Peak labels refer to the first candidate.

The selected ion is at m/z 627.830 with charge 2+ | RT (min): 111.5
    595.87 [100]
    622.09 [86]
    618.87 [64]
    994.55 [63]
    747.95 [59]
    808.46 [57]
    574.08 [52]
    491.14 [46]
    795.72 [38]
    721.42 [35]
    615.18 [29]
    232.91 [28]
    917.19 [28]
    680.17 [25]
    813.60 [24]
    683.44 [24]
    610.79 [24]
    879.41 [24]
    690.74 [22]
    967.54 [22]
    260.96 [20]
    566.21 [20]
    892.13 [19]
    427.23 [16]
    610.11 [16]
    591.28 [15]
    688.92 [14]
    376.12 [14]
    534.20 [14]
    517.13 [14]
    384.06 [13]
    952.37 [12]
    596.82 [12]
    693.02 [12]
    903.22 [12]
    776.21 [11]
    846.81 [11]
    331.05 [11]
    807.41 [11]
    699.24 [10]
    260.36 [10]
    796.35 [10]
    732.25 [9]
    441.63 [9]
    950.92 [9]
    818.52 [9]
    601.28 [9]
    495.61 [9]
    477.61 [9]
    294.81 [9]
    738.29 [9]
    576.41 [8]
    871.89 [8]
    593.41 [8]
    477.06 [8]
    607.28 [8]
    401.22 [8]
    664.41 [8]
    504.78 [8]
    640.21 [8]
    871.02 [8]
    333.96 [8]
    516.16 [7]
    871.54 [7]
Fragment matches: y2+ +LK (260.36) | y6+ (664.41) | y7+ +G (721.42) | y8+ +S (808.46) | y9+ +A (879.41) | y10+ +D (994.55) | b3+ +IFD (376.12) | b5+ +AS (534.20) | b6+ +G (591.28) | b7+ +F (738.29) | b5-H2O+ (516.16) | parent-H2O++ (618.87)
Match: IFDASGFDAALK
How sure: 99%
Formula: C58H87N13O18
Monoisotopic mass: 1253.6292 Da
Intensity explained: 24%
Bonds covered: 7 of 11
Species: Desulfobacula toluolica
Neutral mass: 1253.645 Da
Residues whose order the peaks leave open: I1-F2, D8-A10, L11-K12

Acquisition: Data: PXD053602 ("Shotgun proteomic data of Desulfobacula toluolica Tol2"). Biological source: Desulfobacula toluolica Tol2. Recorded for this sample: strain: Tol2; material: cells. The proteins underwent trypsin digestion. Measurements were performed with Bruker Daltonics amaZon series as the instrument. Low-resolution MS/MS; allow 0.5 m/z on fragment masses.